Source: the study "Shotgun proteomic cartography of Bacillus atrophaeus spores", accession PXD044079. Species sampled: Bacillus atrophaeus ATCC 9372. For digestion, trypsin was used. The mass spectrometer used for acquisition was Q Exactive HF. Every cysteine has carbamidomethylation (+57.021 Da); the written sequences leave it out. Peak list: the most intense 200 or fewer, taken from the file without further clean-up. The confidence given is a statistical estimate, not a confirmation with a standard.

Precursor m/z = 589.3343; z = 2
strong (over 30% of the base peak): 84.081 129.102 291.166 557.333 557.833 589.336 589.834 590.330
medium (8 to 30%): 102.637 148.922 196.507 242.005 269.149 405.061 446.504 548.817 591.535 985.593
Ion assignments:
y3 +SGK 291.166
y1-H2O 129.102
precursor-CH4SO^2 557.333
precursor^2 589.336
imm(K-NH3) 84.081
precursor-CH4SO^2+i 557.833
precursor^2+i 589.834
ID: KGDKVM[+15.9949]VISGK
Conf.: 60%
Neutral mass: 1176.654 Da